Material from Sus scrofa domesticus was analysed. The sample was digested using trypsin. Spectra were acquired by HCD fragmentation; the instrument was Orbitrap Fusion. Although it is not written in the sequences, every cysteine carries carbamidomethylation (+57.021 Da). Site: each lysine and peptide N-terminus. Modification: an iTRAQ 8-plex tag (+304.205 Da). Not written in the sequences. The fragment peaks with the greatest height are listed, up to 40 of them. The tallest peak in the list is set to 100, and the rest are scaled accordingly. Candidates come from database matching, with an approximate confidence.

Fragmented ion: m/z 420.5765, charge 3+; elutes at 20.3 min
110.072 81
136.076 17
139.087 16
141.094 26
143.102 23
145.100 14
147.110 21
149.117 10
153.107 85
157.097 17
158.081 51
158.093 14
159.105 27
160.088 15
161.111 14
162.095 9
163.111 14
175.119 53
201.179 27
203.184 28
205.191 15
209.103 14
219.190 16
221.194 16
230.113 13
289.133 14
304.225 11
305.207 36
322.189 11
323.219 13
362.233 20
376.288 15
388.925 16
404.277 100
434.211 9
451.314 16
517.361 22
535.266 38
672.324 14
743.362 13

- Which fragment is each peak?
  175.119 is y1 | 434.211 is y3 | 535.266 is y4 | 672.324 is y5 | 743.362 is y6 | 404.277 is b1 | 517.361 is b2 | 158.093 is y1-NH3 | 289.133 is y2-NH3 | 209.103 is y3-NH3++ | 376.288 is a1 | 322.189 is internal-IAH | 110.072 is imm. H

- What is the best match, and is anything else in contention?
  VIAHTQMR - very high